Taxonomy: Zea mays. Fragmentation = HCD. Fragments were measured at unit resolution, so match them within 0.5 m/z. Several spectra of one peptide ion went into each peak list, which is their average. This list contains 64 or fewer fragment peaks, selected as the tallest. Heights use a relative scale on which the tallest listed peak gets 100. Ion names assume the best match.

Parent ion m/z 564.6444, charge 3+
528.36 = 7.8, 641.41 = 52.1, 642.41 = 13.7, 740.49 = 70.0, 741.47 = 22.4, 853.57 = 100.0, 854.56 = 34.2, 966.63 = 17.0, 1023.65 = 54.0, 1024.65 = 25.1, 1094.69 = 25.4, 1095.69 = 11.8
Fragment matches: 641.41 y6; 642.41 y6 13C; 740.49 y7; 741.47 y7 13C; 853.57 y8; 854.56 y8 13C; 966.63 y9; 1023.65 y10; 1024.65 y10 13C; 1094.69 y11; 1095.69 y11 13C
Putative peptide: LAVAN(+0.98)GAAGIIVSNHGAR
Est. probability: 0.80
Lower-ranked matches: LAVANGAAGIIVSN(+0.98)HGAR (0.10)
The doubt is over which residue is modified.
Species: Zea mays